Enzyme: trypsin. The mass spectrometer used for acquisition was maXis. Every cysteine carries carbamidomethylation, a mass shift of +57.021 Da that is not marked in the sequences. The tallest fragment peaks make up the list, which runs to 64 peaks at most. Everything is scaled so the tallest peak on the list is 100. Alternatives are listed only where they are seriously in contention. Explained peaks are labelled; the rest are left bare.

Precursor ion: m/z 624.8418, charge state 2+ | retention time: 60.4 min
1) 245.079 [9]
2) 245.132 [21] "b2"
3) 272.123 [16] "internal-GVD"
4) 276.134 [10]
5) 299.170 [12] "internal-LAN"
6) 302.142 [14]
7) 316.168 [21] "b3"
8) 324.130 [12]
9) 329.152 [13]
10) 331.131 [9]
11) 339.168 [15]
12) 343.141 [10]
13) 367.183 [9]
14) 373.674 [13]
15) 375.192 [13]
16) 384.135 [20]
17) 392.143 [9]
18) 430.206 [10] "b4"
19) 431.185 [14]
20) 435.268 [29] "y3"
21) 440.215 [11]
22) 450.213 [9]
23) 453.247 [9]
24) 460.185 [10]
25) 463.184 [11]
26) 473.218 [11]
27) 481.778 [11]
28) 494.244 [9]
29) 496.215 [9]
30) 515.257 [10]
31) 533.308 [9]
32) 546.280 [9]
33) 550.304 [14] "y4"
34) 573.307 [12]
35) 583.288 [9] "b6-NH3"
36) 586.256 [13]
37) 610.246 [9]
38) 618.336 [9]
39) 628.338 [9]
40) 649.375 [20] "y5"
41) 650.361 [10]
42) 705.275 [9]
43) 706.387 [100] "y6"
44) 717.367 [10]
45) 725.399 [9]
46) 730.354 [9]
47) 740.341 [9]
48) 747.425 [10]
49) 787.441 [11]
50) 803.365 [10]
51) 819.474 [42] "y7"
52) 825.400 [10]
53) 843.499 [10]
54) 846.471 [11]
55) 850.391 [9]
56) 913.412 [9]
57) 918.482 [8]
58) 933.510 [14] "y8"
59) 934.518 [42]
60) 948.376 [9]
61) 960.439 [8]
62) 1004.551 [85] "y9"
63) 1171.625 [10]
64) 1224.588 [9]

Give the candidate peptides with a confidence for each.
1) MLANLGVDLFR, probability 99%